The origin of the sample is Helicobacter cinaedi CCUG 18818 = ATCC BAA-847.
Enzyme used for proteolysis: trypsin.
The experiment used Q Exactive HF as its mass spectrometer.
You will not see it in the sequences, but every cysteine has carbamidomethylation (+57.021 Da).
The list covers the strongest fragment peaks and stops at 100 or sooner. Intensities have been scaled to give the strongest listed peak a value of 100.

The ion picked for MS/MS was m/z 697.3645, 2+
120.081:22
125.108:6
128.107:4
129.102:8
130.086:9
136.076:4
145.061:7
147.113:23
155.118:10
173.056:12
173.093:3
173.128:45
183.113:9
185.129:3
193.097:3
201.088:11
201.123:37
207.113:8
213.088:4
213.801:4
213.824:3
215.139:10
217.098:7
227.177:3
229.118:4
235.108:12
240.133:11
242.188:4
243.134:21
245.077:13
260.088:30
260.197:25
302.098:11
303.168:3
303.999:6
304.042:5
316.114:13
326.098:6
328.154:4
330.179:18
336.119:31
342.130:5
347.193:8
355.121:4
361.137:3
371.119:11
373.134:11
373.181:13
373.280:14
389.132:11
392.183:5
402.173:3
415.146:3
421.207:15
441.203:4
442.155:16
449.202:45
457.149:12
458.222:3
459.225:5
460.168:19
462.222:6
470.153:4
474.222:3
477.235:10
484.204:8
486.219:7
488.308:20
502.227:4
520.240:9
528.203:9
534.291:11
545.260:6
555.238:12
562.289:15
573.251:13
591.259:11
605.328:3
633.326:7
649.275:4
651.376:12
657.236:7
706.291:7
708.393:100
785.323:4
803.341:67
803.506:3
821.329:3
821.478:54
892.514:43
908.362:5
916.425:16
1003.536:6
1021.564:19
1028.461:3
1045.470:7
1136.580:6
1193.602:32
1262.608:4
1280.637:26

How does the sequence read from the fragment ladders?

The precursor appears at m/z 697.3645 with charge 2+; its neutral mass is 1392.714 Da.

y ladder as read from the C-terminus, with water plus a proton (19.018) as the base:
y1 147.113: +128.095 = K
y2 260.197: +113.084 = L/I
y3 373.280: +113.083 = L/I
y4 488.308: +115.028 = D
y5 651.376: +163.068 = Y
y6 708.393: +57.017 = G
y7 821.478: +113.085 = L/I
y8 892.514: +71.036 = A
y9 1021.564: +129.050 = E
y10 1136.580: +115.016 = D
y11 1193.602: +57.022 = G
y12 1280.637: +87.035 = S
Step from the last y ion to MH+: 113.08 = L/I

b fragments, read from the N-terminus, starting with one proton (1.007):
b2 201.123: +200.116 = perhaps L/I + S, or T + V (order unknown)
b ion 573.251: +372.128 = a gap (residues unknown)

Spectrum assigned to LSGDEAIGYDIIK (calc. 1392.714 Da). Telling L from I takes more than these masses.

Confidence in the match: 99%
Fragment assignments: 129.102 y1-H2O | 130.086 y1-NH3 | 136.076 imm(Y) | 145.061 internal SG | 147.113 y1 | 173.056 internal GD | 173.093 internal EA-CO | 173.128 a2 | 183.113 b2-H2O | 185.129 internal AI | 201.088 internal EA | 201.123 b2 | 227.177 internal II | 229.118 internal DI | 240.133 b3-H2O | 242.188 y2-H2O | 245.077 internal DE | 260.088 internal SGD | 260.197 y2 | 302.098 internal GDE | 316.114 internal DEA | 336.119 internal GYD | 373.134 internal GDEA | 373.280 y3 | 389.132 internal SGDE | 392.183 internal YDI | 449.202 internal IGYD | 484.204 b5-H2O | 488.308 y4 | 545.260 a6 | 555.238 b6-H2O | 573.251 b6 | 651.376 y5 | 708.393 y6 | 821.478 y7 | 892.514 y8 | 1003.536 y9-H2O | 1021.564 y9 | 1136.580 y10 | 1193.602 y11 | 1280.637 y12